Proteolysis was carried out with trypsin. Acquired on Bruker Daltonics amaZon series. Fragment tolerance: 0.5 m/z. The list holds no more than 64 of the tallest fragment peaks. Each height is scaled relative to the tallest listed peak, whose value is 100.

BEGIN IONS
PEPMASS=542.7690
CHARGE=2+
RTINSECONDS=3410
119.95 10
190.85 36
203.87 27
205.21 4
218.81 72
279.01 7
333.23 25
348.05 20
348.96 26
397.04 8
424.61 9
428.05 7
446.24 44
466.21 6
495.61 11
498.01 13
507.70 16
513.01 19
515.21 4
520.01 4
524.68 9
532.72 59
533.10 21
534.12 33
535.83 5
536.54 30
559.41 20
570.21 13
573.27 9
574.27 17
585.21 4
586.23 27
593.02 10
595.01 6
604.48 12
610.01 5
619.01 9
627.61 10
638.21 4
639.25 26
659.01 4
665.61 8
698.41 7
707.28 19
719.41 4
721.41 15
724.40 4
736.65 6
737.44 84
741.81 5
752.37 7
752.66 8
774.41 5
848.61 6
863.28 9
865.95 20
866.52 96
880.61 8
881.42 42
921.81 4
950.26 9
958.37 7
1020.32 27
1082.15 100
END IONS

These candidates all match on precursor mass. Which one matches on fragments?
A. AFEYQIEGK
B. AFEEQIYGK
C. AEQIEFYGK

It is A, AFEYQIEGK.

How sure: very high, 99%
Matched peaks:
| m/z | ion |
|---|---|
| 203.87 | y2 |
| 333.23 | y3 |
| 446.24 | y4 |
| 574.27 | y5 |
| 737.44 | y6 |
| 866.52 | y7 |
| 218.81 | b2 |
| 348.05 | b3 |
| 639.25 | b5 |
| 752.37 | b6 |
| 881.42 | b7 |
| 719.41 | y6-18 |
| 863.28 | b7-18 |
| 190.85 | a2 |
| 724.40 | a6 |
| 534.12 | precursor-18^2 |
| 119.95 | immonium F |